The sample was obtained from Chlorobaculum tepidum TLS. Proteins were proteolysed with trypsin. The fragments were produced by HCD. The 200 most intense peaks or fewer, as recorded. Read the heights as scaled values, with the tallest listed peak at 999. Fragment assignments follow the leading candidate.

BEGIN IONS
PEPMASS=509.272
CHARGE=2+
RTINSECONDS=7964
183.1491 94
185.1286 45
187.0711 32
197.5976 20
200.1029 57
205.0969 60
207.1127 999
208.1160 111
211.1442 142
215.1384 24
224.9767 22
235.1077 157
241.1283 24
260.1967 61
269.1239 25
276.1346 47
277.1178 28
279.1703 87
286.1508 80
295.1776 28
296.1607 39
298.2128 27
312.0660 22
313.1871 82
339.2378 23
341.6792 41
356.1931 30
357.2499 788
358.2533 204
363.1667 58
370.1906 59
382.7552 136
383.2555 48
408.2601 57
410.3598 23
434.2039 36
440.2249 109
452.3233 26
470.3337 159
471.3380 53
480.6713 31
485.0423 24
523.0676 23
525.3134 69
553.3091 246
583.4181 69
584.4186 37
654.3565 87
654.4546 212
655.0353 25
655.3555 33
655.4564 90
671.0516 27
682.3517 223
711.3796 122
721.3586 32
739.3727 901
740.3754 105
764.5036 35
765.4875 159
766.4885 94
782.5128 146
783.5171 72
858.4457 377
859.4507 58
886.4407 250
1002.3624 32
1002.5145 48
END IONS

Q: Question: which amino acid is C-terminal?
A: Leucine or isoleucine (L/I).

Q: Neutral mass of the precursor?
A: (m/z − 1.00728) × 2 = 1016.529 Da.

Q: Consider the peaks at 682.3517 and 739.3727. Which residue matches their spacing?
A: The spacing of 57.0210 matches glycine (G), whose residue mass is 57.0215.

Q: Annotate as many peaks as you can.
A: 279.1703 y2, 286.1508 b2, 440.2249 b4, 553.3091 b5, 682.3517 b6, 341.6792 b6^2+, 739.3727 b7, 370.1906 b7^2+, 886.4407 b8, 269.1239 b2-NH3, 721.3586 b7-H2O, 525.3134 a5, 654.3565 a6, 711.3796 a7, 858.4457 a8, 655.3555 a6 M+1, 740.3754 b7 M+1, 859.4507 a8 M+1

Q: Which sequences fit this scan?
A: REPGLEGFL
Conf.: near certain
Probable second peptide in the scan: SFQAILPLK [z=2] - 235.1077 b2, 260.1967 y2, 357.2499 y3, 363.1667 b3, 434.2039 b4, 470.3337 y4, 583.4181 y5, 654.4546 y6, 782.5128 y7